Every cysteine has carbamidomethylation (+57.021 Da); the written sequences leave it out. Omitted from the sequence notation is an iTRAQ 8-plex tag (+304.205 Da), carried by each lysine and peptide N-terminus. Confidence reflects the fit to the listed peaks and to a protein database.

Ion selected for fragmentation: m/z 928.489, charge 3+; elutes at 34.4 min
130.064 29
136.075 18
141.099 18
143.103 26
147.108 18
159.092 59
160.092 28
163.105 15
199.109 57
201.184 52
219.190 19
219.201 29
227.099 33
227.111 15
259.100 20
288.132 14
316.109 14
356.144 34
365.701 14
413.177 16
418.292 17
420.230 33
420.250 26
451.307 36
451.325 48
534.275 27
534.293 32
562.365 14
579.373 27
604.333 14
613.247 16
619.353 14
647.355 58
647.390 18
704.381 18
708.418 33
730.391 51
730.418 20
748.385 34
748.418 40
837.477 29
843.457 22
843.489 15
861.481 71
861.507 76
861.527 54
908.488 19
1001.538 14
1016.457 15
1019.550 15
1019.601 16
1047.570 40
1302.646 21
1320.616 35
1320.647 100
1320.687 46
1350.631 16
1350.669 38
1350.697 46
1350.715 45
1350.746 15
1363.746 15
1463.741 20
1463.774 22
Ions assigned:
y1: 451.325
y2: 579.373
y3: 708.418
y4: 837.477
y5: 908.488
y9: 1320.647
b2: 534.275
b3: 647.355
b4: 748.418
b5: 861.507
b6: 1047.570
b9: 1350.697
b10: 1463.774
y9-18: 1302.646
b4-18: 730.391
b5-18: 843.489
internal-PEE: 356.144
internal-PEEGAE: 613.247
W immonium: 159.092
Sequence: DNLTLWTSDIPEEGAEEQK (firm)
Modifications: only the fixed ones | Chemical formula: C107[13C]14H191N29[15N]2O43 | Matched intensity: 40% | Cleavages seen: 12 of 18 | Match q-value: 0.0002 | Measured neutral mass: 2782.445 Da

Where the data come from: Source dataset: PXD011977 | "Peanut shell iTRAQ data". This sample is of Arachis hypogaea origin. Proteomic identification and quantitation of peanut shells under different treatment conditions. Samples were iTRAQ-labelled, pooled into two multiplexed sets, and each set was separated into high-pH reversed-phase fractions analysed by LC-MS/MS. Sample details: run type: fraction series; material: shell; extract: high-pH reversed-phase peptide fraction; itraq channels: mixed treatment conditions. Digest: trypsin. MS instrument: TripleTOF 5600.